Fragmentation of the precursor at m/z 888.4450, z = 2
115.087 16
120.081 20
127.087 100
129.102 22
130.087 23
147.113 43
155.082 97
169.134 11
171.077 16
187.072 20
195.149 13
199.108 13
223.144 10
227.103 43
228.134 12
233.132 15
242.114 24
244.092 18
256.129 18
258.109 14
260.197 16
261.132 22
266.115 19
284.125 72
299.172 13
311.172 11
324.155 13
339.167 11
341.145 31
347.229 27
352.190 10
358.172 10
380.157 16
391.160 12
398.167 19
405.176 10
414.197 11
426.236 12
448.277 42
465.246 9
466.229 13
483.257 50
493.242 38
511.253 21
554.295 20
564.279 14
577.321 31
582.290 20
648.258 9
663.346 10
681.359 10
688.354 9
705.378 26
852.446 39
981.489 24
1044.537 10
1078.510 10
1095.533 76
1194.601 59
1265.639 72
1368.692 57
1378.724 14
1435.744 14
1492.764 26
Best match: GPEGGLAVNEFQETSIK
Confidence: 99%
Competing matches: none
Mods: none
Formula: C77H122N20O28
Error: +1.0 ppm
Intensity explained: 82%
Measured neutral mass: 1774.875 Da
Ion assignments:
147.113 → y1
260.197 → y2
347.229 → y3
448.277 → y4
577.321 → y5
705.378 → y6
852.446 → y7
981.489 → y8
1095.533 → y9
1194.601 → y10
1265.639 → y11
1378.724 → y12
1435.744 → y13
1492.764 → y14
155.082 → b2
284.125 → b3
341.145 → b4
398.167 → b5
511.253 → b6
582.290 → b7
681.359 → b8
129.102 → y1-H2O
130.087 → y1-NH3
688.354 → y6-NH3
1078.510 → y9-NH3
266.115 → b3-H2O
380.157 → b5-H2O
493.242 → b6-H2O
564.279 → b7-H2O
663.346 → b8-H2O
127.087 → a2
256.129 → a3
483.257 → a6
554.295 → a7
187.072 → int. EG
199.108 → int. PE-CO
227.103 → int. PE
228.134 → int. GGL
244.092 → int. NE
258.109 → int. QE
299.172 → int. GGLA
391.160 → int. NEF
405.176 → int. EFQ
414.197 → int. AVNE
120.081 → Imm-F

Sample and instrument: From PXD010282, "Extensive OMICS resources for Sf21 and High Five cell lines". Species in the dataset: Spodoptera frugiperda and Trichoplusia ni. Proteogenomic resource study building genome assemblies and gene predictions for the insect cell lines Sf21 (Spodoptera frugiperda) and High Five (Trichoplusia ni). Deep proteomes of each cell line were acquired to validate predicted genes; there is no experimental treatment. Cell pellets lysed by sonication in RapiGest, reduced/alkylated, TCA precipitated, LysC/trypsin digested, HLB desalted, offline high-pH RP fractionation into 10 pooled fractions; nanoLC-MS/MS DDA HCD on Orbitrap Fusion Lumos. Conditions of this sample: strain: Sf21; material: cells; extract: tryptic peptides, high pH reversed-phase prefractionated; method: MaxQuant Andromeda peak list, HCD FTMS. The peptides result from digestion with trypsin. Peaks come from MaxQuant's processed lists, in which most multiply charged fragments are given as 1+.